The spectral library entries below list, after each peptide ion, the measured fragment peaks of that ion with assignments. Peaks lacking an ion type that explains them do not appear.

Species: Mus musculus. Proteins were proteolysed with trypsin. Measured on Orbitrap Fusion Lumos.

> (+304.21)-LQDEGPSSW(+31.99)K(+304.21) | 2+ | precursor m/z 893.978
305.21 (91)[cleaved tag] 390.30 (60)[a_1] 418.30 (93)[b_1] 451.32 (51)[y_1]
546.36 (53)[b_2] 652.36 (40)[y_2-NH3] 661.38 (100)[b_3] 669.39 (19)[y_2]
756.42 (32)[y_3] 762.43 (14)[a_4] 790.43 (70)[b_4] 847.45 (44)[b_5]
940.51 (53)[y_5] 979.52 (10)[y_6-H2O] 997.53 (91)[y_6] 1031.54 (14)[b_7]
1108.56 (17)[y_7-H2O] 1126.57 (51)[y_7] 1336.62 (22)[b_9] 1352.64 (19)[y_9-NH3]
1369.66 (23)[y_9]
Match probability: 90%

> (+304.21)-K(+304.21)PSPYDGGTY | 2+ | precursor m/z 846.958
136.08 (8)[imm(Y)] 182.08 (10)[y_1] 233.13 (20)[internal PY-CO] 261.12 (8)[internal PY]
283.13 (13)[y_2] 305.21 (49)[cleaved tag] 331.13 (8)[internal DGGT] 376.15 (39)[internal PYD]
379.16 (6)[y_4-H2O] 445.21 (8)[internal PSPY] 490.19 (7)[internal PYDGG] 494.19 (11)[y_5-H2O]
560.23 (19)[internal PSPYD] 591.24 (8)[internal PYDGGT] 677.39 (12)[b_7(2+)] 709.52 (21)[a_1]
737.52 (96)[b_1] 747.92 (9)[b_9-NH3(2+)] 754.30 (18)[y_7-H2O] 772.31 (56)[y_7]
837.95 (12)[precursor-H2O(2+)] 859.35 (9)[y_8] 893.61 (20)[a_3] 921.60 (46)[b_3]
938.39 (11)[y_9-H2O] 956.40 (53)[y_9] 1181.72 (18)[b_5] 1296.75 (100)[b_6]
1410.79 (33)[b_8] 1511.84 (17)[b_9]
Match probability: 99%

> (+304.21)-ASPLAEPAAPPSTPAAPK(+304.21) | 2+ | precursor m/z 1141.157
169.10 (4)[internal PA] 240.13 (5)[internal PAA] 266.15 (3)[internal APP] 282.14 (3)[internal PPS]
282.18 (3)[internal PLA] 305.21 (9)[cleaved tag] 348.26 (9)[a_1] 376.25 (31)[b_1]
383.19 (7)[internal PPST] 411.22 (4)[internal PLAE] 435.29 (5)[a_2] 445.27 (2)[b_2-H2O]
451.32 (9)[y_1] 463.28 (46)[b_2] 548.37 (100)[y_2] 551.28 (4)[internal PPSTPA]
619.41 (19)[y_3] 645.42 (12)[a_4] 673.42 (29)[b_4] 690.44 (3)[y_4]
716.46 (4)[a_5] 744.46 (32)[b_5] 787.50 (45)[y_5] 845.50 (8)[a_6]
873.50 (62)[b_6] 888.55 (6)[y_6] 970.55 (3)[b_7] 975.58 (3)[y_7]
1041.59 (16)[b_8] 1072.63 (6)[y_8] 1084.63 (3)[a_9] 1094.62 (3)[b_9-H2O]
1112.63 (28)[b_9] 1169.68 (49)[y_9] 1408.81 (3)[y_12]
Match probability: 99%

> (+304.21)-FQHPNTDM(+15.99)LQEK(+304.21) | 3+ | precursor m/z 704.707
110.07 (26)[imm(H)] 184.11 (6)[internal PN-CO] 212.10 (20)[internal PN] 305.21 (41)[cleaved tag]
313.15 (8)[internal PNT] 424.29 (6)[a_1] 428.18 (17)[internal PNTD] 451.32 (61)[y_1]
452.28 (36)[b_1] 506.27 (7)[b_6-H2O(2+)] 515.27 (5)[b_6(2+)] 552.34 (14)[a_2]
562.35 (8)[y_2-H2O] 580.34 (78)[b_2] 689.40 (51)[a_3] 708.42 (30)[y_3]
717.40 (100)[b_3] 821.50 (20)[y_4] 928.49 (15)[b_5] 1019.56 (10)[y_6-CH4SO]
1120.61 (8)[y_7-CH4SO] 1127.54 (7)[b_7-NH3] 1144.56 (46)[b_7] 1227.60 (11)[b_8-CH4SO]
1291.60 (16)[b_8] 1331.70 (16)[y_9-CH4SO]
Match probability: 99%

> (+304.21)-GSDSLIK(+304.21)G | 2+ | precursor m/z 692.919
305.21 (44)[cleaved tag] 362.24 (15)[b_1] 449.27 (12)[b_2] 508.34 (86)[y_2]
564.30 (76)[b_3] 621.43 (43)[y_3] 651.33 (49)[b_4] 683.92 (12)[precursor-H2O(2+)]
734.51 (12)[y_4] 736.42 (26)[a_5] 746.40 (8)[b_5-H2O] 764.41 (100)[b_5]
821.54 (44)[y_5] 849.50 (13)[a_6] 877.50 (91)[b_6] 936.57 (7)[y_6]
1023.60 (7)[y_7] 1309.80 (21)[b_7]
Match probability: 99%

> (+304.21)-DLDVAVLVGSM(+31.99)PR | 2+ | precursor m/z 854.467
175.12 (7)[y_1] 255.14 (31)[y_2-NH3] 272.17 (19)[y_2] 305.21 (9)[cleaved tag]
418.17 (4)[y_3-NH3] 420.24 (42)[b_1] 435.20 (5)[y_3] 505.33 (4)[a_2]
522.23 (5)[y_4] 533.32 (12)[b_2] 562.23 (7)[y_5-NH3] 579.25 (15)[y_5]
648.35 (51)[b_3] 661.30 (3)[y_6-NH3] 678.32 (18)[y_6] 719.43 (3)[a_4]
747.42 (19)[b_4] 791.41 (19)[y_7] 818.46 (36)[b_5] 890.48 (13)[y_8]
917.52 (36)[b_6] 961.51 (22)[y_9] 1030.61 (19)[b_7] 1060.58 (100)[y_10]
1129.68 (7)[b_8] 1158.58 (5)[y_11-NH3] 1175.61 (26)[y_11] 1186.70 (5)[b_9]
1288.69 (75)[y_12]
Match probability: 90%